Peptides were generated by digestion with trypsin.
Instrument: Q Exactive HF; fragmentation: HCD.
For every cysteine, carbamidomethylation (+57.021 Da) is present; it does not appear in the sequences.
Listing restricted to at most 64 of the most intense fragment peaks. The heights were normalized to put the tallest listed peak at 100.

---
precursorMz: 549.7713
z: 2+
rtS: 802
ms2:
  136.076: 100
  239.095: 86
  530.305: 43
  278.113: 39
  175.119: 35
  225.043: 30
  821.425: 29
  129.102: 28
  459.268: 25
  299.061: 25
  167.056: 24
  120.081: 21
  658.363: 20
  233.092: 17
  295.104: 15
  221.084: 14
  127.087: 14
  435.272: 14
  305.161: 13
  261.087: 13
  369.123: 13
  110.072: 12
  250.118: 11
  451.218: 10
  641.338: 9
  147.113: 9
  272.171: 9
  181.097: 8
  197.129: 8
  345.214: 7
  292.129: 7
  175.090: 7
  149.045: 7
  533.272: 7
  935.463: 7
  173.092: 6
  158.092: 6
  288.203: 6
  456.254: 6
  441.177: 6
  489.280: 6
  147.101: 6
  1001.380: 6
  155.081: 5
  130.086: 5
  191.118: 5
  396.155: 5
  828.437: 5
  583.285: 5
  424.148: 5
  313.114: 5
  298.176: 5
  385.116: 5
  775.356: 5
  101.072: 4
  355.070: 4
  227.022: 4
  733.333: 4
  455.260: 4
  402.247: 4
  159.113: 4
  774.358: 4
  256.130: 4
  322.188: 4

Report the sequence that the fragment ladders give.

The precursor ion (m/z 549.7713, charge 2+) has a neutral mass of 1097.528 Da.

For the y series, read from the C-terminus and start from water plus a proton (19.018):
y1 175.119: +156.101 = R
y 402.247: +227.128 = a gap that could be A + R, or L/I + N, or Q + V
y 459.268: +57.021 = G
y 530.305: +71.037 = A
y 658.363: +128.058 = Q
y 821.425: +163.062 = Y
y 935.463: +114.038 = N
What remains between the final y ion and the whole peptide (MH+)? 163.07 = Y

The b ions, taken from the N-terminus, build up from a proton (1.007):
b2 278.113: +277.106 = a gap that could be N + Y
b3 441.177: +163.064 = Y

The steps fix YNYQAG(227.128 Da)R, where a mass stands for residues that they leave open.

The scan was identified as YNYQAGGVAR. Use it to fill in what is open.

GVA weighs 227.127, for the gap of 227.128.
Its calculated mass is 1097.525 Da, and the precursor gives 1097.528.

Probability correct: 99%
Annotation: 101.07 is Q immonium | 136.08 is Y immonium | 158.09 is y1-17 | 175.12 is y1 | 250.12 is a2 | 261.09 is b2-17 | 278.11 is b2 | 402.25 is y4 | 424.15 is b3-17 | 441.18 is b3 | 459.27 is y5 | 530.31 is y6 | 641.34 is y7-17 | 658.36 is y7 | 821.43 is y8 | 935.46 is y9